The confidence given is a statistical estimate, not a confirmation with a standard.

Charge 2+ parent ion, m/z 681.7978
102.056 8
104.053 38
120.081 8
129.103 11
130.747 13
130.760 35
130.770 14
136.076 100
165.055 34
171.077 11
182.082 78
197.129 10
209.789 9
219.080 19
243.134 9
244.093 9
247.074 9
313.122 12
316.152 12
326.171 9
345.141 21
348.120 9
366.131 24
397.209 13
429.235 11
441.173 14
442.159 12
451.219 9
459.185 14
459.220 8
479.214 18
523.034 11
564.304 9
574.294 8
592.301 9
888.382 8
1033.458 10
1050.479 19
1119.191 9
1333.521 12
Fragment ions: y1 +Y 182.082, y2 +M 313.122, b3 +YSD 366.131, b4 +L 479.214, b5 +L 592.301, b9 1050.479, b3-18 348.120, b5-18 574.294, b9-17 1033.458, a4 451.219, a5 564.304, int DM-28 219.080, int QD 244.093, int DM 247.074, int SDL 316.152, int TQD 345.141, int SDLL 429.235, int NTQD 459.185, imm. M 104.053, imm. Y 136.076
Plausible peptides: {"YSDLLNTQDMY": 0.99}
PTMs: none
Elemental formula: C59H87N13O22S
Calculated mass: 1361.5809 Da
Bond coverage: 5 of 10
Protein's organism: Homo sapiens
Neutral mass: 1361.581 Da

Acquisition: The sample is from Homo sapiens. Conditions of this sample: material: leukemic blasts; clinical group: acute myeloid leukemia; extract: MHC class I peptides. Data were acquired on peptides that had not been treated with a protease. These spectra were measured on Q Exactive HF.